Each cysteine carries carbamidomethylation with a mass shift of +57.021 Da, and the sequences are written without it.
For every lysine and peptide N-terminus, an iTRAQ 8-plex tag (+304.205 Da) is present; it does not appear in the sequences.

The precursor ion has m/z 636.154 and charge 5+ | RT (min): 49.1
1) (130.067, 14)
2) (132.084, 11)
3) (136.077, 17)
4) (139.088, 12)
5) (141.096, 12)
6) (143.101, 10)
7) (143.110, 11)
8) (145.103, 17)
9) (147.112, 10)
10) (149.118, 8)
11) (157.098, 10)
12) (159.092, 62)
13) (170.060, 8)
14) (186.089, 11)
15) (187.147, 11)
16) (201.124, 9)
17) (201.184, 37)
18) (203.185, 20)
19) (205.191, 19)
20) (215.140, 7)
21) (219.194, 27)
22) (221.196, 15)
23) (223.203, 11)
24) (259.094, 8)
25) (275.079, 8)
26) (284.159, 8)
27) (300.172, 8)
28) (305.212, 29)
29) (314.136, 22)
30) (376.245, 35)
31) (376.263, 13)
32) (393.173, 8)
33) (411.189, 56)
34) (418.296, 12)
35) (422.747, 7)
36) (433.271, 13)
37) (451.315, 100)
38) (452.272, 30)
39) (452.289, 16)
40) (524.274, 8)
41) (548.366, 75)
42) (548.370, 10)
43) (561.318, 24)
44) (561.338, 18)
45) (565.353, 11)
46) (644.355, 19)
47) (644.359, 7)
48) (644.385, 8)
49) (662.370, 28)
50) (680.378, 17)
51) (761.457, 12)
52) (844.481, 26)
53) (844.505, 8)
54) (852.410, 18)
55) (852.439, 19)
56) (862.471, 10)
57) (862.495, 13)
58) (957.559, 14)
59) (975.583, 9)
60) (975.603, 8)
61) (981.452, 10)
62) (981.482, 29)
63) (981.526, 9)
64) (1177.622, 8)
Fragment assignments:
451.315 → y1
376.245 → b1
433.271 → b2
561.338 → b3
662.370 → b4
761.457 → b5
862.495 → b6
975.583 → b7
644.359 → b4-H2O
844.481 → b6-H2O
957.559 → b7-H2O
314.136 → int(PTD)
411.189 → int(PPTD)
524.274 → int(PPTDL)
159.092 → imm(W)
305.212 → cleaved tag
Suggested sequence: AGQTVTIWAANAGVTASPPTDLIWK
Confidence in the match: strong
Calculated mass: 3175.7491 Da | Matched intensity: 39% | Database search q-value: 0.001 | Protein match: Lamin B1 (LMNB1, A0ABI7YMP2) | Protein's organism: Felis catus | Observed mass: 3175.734 Da | Stretches of unproven order: W8-W24

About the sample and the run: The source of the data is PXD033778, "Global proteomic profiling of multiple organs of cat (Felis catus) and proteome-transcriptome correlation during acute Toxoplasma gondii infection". Material from Felis catus was analysed. Sample conditions: time: 7 days post-infection. Proteins were proteolysed with trypsin. Instrument = TripleTOF 5600.